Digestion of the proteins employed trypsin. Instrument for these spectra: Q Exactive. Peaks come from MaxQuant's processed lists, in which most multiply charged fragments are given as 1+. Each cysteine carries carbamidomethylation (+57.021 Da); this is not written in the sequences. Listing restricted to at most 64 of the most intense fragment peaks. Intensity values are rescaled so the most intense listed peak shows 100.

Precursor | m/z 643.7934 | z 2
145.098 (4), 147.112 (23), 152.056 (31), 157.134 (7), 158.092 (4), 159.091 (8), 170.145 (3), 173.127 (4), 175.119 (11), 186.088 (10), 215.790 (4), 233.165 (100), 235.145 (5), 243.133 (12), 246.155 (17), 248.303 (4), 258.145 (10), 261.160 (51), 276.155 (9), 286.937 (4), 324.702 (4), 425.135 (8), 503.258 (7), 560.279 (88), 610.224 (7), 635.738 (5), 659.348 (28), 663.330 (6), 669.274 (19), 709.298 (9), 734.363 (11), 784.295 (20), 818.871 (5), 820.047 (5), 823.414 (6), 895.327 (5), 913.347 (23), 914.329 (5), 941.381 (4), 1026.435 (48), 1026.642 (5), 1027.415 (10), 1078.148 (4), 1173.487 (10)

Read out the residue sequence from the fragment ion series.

In neutral form, the 2+ precursor at m/z 643.7934 has a mass of 1285.572 Da.

From the C-terminus, the y series, with water plus one proton (19.018) as its origin:
y1 147.112: +128.094 = K
y2 276.155: +129.043 = E
y 669.274: +393.119 = a stretch of undetermined residues
y 784.295: +115.021 = D
y 913.347: +129.052 = E
y 1026.435: +113.088 = L/I
y 1173.487: +147.052 = F
From the final y ion to the full peptide (MH+): 113.09 = L/I

Reading, N- to C-terminus: LFLED<gap 393.119>EK (unresolved stretches are given as masses). Any L could be I.

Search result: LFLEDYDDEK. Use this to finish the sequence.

393.119 Da is YDD, whose residues add up to 393.117.
Calculated mass 1285.571 Da; observed 1285.572 Da.

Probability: 0.99
Marked peaks:
y1: 147.11
a2: 233.17
internal LE: 243.13
y2-H2O: 258.15
b2: 261.16
y2: 276.16
y5: 669.27
y6: 784.30
y7-H2O: 895.33
y7: 913.35
y8: 1026.44
y9: 1173.49